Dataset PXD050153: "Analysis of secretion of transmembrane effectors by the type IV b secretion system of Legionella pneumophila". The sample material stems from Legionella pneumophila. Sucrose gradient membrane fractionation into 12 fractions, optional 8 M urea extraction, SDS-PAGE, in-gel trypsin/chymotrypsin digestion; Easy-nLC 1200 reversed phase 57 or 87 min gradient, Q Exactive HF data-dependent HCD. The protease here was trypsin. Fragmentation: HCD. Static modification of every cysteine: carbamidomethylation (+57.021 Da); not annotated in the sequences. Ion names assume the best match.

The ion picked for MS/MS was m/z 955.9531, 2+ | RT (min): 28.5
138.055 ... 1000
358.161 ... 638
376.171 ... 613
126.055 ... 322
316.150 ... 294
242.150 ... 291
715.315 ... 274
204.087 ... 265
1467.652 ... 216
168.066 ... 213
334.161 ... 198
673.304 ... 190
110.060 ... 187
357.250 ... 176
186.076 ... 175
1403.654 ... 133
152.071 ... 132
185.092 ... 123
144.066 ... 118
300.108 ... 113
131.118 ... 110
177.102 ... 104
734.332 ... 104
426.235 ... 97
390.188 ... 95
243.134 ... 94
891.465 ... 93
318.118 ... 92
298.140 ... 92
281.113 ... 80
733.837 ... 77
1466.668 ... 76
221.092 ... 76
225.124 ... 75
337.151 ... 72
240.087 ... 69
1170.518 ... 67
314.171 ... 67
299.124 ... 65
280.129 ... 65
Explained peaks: 357.250 is y3 +PIK, 1467.652 is y12, 734.332 is y12++, 242.150 is b2 +LQ, 1403.654 is y12-CH4SO, 225.124 is b2-NH3, 426.235 is b4-H2O
Possible peptides:
1. LQTTPAQDYEM[+15.9949]EMPIK [0.30]
2. LQTTPAQDYEMEM[+15.9949]PIK [0.25]
3. LQTTPAQDYQM[+15.9949]EMPIK selected as M+1 [0.05]
4. something else [0.40]
Measured neutral mass: 1909.892 Da